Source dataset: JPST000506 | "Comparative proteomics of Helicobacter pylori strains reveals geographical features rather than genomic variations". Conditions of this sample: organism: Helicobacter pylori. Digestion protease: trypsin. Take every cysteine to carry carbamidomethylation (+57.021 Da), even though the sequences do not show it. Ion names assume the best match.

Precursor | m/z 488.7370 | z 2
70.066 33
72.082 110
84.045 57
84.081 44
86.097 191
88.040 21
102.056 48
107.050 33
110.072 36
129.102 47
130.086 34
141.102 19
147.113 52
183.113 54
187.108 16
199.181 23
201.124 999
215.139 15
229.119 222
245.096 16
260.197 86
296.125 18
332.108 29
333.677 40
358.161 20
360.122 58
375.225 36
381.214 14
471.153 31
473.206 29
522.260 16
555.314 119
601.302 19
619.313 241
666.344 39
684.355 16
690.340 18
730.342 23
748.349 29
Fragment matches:
mz,ion
147.113,y1
260.197,y2
375.225,y3
522.260,y4
619.313,y5
748.349,y6
229.119,b2
358.161,b3
129.102,y1-18
130.086,y1-17
555.314,y5-64
601.302,y5-18
684.355,y6-64
730.342,y6-18
88.040,a1
201.124,a2
245.096,internal PM[Oxidation]
360.122,internal PM[Oxidation]D
473.206,internal PM[Oxidation]DL
70.066,imm P
84.045,imm E-18
84.081,imm K-17
86.097,imm L/I
102.056,imm E
Rank 1: DLEPM[Oxidation]DLK 0.99
PTMs: oxidation on M5; Intensity explained: 83%; Bonds covered: 6 of 7; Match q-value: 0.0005; Neutral mass: 975.459 Da